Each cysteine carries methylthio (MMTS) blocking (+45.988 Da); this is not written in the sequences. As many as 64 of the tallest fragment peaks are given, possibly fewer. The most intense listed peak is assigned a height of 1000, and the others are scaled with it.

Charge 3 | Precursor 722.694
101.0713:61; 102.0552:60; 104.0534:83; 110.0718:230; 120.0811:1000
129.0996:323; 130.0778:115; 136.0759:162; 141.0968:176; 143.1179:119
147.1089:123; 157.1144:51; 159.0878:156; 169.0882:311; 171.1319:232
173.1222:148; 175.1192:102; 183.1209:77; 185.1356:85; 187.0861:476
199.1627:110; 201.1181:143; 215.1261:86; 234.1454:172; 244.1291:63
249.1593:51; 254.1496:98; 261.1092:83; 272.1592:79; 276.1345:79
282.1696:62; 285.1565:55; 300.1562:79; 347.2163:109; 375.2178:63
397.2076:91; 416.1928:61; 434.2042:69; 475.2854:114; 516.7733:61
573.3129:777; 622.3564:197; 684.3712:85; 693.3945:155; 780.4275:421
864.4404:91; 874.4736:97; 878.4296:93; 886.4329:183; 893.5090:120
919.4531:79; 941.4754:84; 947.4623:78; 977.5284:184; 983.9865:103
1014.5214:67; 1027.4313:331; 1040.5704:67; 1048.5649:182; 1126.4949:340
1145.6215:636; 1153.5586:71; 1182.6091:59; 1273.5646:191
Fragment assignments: 234.1454 [y2 +SK] | 475.2854 [y5 +GAI] | 622.3564 [y6 +F] | 693.3945 [y7 +A] | 780.4275 [y8 +S] | 893.5090 [y9 +L] | 1040.5704 [y10 +F] | 941.4754 [y17++] | 285.1565 [b3 +VAN] | 878.4296 [b8] | 1027.4313 [b9 +C] | 1126.4949 [b10 +V] | 1273.5646 [b11 +F] | 143.1179 [a2] | 254.1496 [internal-LSA-H2O] | 272.1592 [internal-LSA] | 276.1345 [internal-AFG] | 110.0718 [imm(H)] | 120.0811 [imm(F)]
Suggested sequence: VANILHDDCVFLSAFGAISK
Confidence in the match: almost certain, 99%
Elemental formula: C97H152N24O28S2 | Source protein: Endoplasmic reticulum resident protein 44 (ERP44, A0A8V0XZJ3) | Protein's organism: Gallus gallus | Measured neutral mass: 2165.060 Da

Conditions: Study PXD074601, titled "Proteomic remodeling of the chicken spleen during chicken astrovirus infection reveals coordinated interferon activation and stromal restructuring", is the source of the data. organism=Gallus gallus. Spleen homogenized in SDS buffer, FASP digestion with trypsin/LysC after TCEP reduction and MMTS alkylation; nanoAcquity UPLC RP-18 160 min gradient, Q Exactive, data-dependent top-12 MS/MS, label-free quantification. Recorded for this sample: strain: specific-pathogen-free White Leghorn; material: spleen; time: 4 days post-infection. The sample was digested using trypsin. Spectrometer: Q Exactive.